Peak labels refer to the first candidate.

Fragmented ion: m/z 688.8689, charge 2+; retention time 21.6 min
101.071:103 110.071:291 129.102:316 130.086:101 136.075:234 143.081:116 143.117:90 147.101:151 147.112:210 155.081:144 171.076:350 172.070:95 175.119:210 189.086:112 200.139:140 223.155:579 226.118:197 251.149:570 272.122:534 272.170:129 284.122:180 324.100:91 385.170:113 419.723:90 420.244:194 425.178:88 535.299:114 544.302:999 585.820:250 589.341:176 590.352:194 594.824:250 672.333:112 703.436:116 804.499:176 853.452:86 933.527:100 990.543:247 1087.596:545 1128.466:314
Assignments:
y1 +K	147.112
y4 +SSV	420.244
y6 +AV	590.352
y7 +I	703.436
y9 +ET	933.527
y10 +G	990.543
y11 +P	1087.596
y11(2+)	544.302
y12(2+) +T	594.824
b2 +ST	189.086
y1-18	129.102
y1-17	130.086
y11-18(2+)	535.299
y12-18(2+)	585.820
b2-18	171.076
b3-18	272.122
int(PG)	155.081
int(PGE)	284.122
int(TPGE)	385.170
Likeliest peptide: STTPGETIAVSSVK
Confidence: 0.99
Molecular formula: C58H101N15O23; Precursor mass error: +2.7 ppm; Intensity explained: 56%; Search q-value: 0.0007; Order not shown by the fragments: S1-T2, E6-T7, A9-V10, S11-V13

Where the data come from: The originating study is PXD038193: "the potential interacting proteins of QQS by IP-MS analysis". The biological material was derived from Arabidopsis thaliana. Sample details: material: anthers; time: flower stage 12-15; genotype: QQS overexpression (35S:QQS-Flag); extract: anti-FLAG immunoprecipitation. Proteolytic enzyme: trypsin. Fragmentation was carried out by HCD, with LTQ as the instrument.